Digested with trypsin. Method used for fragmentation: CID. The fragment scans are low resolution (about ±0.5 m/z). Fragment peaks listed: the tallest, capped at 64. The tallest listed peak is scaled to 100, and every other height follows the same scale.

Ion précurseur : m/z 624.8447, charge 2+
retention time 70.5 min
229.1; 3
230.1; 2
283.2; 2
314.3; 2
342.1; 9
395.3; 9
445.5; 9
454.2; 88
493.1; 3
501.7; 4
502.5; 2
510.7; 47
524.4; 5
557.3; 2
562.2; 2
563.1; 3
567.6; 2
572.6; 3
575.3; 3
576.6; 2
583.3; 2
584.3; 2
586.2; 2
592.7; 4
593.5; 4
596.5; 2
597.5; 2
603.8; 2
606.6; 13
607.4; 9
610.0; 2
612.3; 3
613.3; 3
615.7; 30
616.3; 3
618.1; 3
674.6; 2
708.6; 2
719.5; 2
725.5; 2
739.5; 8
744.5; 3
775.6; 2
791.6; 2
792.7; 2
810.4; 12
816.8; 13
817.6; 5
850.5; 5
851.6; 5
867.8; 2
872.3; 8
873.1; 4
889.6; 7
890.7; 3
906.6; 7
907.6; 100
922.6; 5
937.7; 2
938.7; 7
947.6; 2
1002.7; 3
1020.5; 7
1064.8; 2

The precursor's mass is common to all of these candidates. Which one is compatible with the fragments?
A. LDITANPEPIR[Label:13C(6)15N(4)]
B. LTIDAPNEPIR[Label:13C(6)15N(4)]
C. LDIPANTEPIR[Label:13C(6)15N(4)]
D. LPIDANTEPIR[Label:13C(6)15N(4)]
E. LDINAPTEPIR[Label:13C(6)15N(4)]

Option C. A count of matched b and y ions gives 10 for A, 4 for B, 12 for C, 7 for D and 10 for E.

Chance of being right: 99%
Assignments: 907.6 (y8), 454.2 (y8^2+), 510.7 (y9^2+), 615.7 (parent-H2O^2+), 606.6 (b6-H2O), 810.4 (y7), 445.5 (y8-H2O^2+), 342.1 (b3), 395.3 (y3), 739.5 (y6), 1020.5 (y9), 889.6 (y8-H2O), 524.4 (y4), 229.1 (b2), 1002.7 (y9-H2O), 1064.8 (b10), 725.5 (b7)